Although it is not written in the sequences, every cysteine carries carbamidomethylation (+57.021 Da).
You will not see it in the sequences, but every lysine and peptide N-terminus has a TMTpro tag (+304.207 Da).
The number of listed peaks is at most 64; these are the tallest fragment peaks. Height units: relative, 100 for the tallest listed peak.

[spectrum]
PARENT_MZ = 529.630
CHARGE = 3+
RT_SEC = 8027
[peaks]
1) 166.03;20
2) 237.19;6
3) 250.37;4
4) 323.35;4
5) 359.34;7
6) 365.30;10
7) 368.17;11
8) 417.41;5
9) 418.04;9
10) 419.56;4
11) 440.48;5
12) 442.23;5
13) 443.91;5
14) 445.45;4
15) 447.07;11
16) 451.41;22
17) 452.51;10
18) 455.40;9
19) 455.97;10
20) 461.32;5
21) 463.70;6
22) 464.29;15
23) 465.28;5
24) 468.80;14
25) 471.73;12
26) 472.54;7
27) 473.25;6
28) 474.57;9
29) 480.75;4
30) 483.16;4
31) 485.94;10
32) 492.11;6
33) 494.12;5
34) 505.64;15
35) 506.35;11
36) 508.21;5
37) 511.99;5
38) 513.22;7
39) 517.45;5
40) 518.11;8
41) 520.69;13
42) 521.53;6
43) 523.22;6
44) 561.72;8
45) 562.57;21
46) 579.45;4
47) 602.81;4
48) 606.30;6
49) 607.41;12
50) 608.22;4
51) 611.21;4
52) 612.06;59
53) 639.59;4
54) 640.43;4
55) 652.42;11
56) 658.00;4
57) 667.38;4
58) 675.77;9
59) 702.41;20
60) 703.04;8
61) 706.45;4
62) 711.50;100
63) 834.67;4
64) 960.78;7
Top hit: VFTTQELVQAF
Probability: 0.90
Lower-ranked matches: n/a
Modified residues: only the fixed ones; Formula: C68[13C]7H116N14[15N]2O21; Monoisotopic mass: 1585.8676 Da; Intensity explained: 45%; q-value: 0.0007; Protein match: Activator of 90 kDa heat shock protein ATPase homolog 1 (Ahsa1, Q8BK64); Organism: Mus musculus; Observed mass: 1585.868 Da
Matched peaks: 711.50 = b10²⁺, 612.06 = b8²⁺, 562.57 = b7²⁺, 166.03 = y1, 702.41 = b10-H2O²⁺, 464.29 = y4, 505.64 = b6²⁺, 652.42 = b3, 365.30 = y3, 675.77 = b9²⁺, 237.19 = y2, 465.28 = y4+i, 706.45 = y6

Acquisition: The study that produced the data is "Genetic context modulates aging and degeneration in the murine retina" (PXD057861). Organism(s): Mus musculus. Experimental condition: material: retina; mixed conditions: nine mouse strains at 4, 12 and 18 months, both sexes, plus pooled carrier channel. The proteins were cleaved with trypsin. The instrument in this experiment was Orbitrap Eclipse; ions were fragmented by CID. The fragment scans are low resolution (about ±0.5 m/z).